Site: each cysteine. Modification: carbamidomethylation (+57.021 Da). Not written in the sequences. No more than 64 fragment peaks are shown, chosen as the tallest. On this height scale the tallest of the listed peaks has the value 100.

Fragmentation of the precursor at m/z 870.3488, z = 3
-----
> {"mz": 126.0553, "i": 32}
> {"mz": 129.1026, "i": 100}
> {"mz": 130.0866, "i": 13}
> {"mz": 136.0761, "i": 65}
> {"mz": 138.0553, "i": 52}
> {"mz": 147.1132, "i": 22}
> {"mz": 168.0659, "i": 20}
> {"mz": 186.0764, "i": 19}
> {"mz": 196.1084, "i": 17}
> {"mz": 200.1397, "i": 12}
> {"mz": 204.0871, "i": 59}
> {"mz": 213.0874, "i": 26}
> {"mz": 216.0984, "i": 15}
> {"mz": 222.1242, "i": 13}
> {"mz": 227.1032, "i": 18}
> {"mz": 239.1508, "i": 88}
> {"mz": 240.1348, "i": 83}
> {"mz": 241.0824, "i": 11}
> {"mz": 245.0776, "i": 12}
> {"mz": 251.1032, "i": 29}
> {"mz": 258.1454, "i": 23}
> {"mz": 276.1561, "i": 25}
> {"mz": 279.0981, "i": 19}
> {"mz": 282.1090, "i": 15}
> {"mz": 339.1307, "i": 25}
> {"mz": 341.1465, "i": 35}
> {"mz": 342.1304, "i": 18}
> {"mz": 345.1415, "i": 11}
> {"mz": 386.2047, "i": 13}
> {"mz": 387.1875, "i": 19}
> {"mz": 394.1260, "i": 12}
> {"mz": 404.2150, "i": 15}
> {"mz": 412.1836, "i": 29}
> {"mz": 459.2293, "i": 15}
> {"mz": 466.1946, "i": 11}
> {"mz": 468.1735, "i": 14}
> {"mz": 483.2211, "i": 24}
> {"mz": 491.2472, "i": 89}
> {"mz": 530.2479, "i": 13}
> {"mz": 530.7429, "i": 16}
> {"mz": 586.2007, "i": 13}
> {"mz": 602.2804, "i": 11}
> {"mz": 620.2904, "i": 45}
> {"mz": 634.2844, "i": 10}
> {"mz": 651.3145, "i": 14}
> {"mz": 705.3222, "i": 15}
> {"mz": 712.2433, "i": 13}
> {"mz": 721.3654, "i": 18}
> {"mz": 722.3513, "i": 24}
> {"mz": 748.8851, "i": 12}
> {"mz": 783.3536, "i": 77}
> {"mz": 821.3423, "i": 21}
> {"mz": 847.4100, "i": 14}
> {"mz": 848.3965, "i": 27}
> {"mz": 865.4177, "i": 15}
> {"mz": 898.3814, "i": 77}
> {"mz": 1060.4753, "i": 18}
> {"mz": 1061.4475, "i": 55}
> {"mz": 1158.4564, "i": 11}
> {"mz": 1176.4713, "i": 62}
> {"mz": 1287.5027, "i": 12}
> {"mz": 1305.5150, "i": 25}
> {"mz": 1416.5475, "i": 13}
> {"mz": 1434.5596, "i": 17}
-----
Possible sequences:
- QKPENAAGS[Phospho]PDEEDYDYESQEK, high
PTMs: phosphorylation on S9
Formula: C105H154N27O49P
Mass error: +4.6 ppm
Bonds covered: 11 of 21
Species: Mus musculus
Observed mass: 2608.025 Da
Specificity: one end was not made by the enzyme
Residues whose order the peaks leave open: Q1-D11
Identified fragments:
ion	m/z
y1-H2O	129.1026
y1-NH3	130.0866
imm. Y	136.0761
y1	147.1132
PD internal	213.0874
SQ internal	216.0984
PE internal	227.1032
b2-H2O	239.1508
b2-NH3	240.1348
DE internal	245.0776
DY-CO internal	251.1032
y2-H2O	258.1454
y2	276.1561
DY internal	279.0981
PEN internal	341.1465
PDE internal	342.1304
ESQ internal	345.1415
y3-H2O	386.2047
y3-NH3	387.1875
DYD internal	394.1260
y3	404.2150
PENA internal	412.1836
PENAA internal	483.2211
y4	491.2472
PDEED internal	586.2007
y5-H2O	602.2804
y5	620.2904
b6-NH3	651.3145
b7-H2O	721.3654
b7-NH3	722.3513
y6	783.3536
b9-H3PO4	865.4177
y7	898.3814
y8	1061.4475
b11-NH3	1158.4564
y9	1176.4713
b12-NH3	1287.5027
y10	1305.5150
b13-NH3	1416.5475
y11	1434.5596

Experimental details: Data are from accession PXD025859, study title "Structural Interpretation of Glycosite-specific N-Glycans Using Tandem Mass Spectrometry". Proteins reduced (DTT), alkylated (iodoacetamide), trypsin digested twice, desalted on C18/HLB; intact glycopeptides enriched by Oasis MAX and/or ZIC-HILIC in different orders; some treated with exoglycosidases; LC-MS/MS on Orbitrap Fusion Lumos with stepped collision energy. Sample details: organism: Mus musculus; material: brain; treatment: untreated; extract: MAX glycopeptide enrichment. Digestion enzyme: trypsin. Spectra from Orbitrap Fusion Lumos, fragmentation method HCD.